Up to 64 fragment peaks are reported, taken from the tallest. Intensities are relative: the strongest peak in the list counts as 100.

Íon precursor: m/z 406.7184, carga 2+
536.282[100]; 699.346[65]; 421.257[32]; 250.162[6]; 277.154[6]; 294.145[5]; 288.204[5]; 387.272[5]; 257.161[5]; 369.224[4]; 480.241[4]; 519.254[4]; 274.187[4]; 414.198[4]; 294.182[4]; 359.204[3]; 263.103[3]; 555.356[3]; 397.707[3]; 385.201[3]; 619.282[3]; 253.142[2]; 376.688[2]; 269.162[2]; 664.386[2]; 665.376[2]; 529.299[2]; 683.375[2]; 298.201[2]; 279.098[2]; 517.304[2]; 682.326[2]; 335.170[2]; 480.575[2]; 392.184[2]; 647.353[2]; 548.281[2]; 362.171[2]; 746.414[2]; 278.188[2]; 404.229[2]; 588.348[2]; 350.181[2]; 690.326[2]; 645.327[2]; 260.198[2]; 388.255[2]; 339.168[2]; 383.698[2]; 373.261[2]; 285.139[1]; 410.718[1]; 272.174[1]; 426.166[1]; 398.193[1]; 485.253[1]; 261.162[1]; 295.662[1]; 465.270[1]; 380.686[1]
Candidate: LYGGQFK (55%) or something else (45%)
Labelled peaks:
294.182 → y2
536.282 → y5
699.346 → y6
350.181 → y6(2+)
277.154 → b2
519.254 → b5
404.229 → y3-H2O
682.326 → y6-NH3
397.707 → precursor-H2O(2+)

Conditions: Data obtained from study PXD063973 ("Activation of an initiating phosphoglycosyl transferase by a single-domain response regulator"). The biological source of the sample is Myxococcus xanthus DK 1622. Experimental condition: strain: DK1622 background; material: cells. The enzyme used for digestion was trypsin. Fragment spectra were generated by HCD and measured on Orbitrap Exploris 480.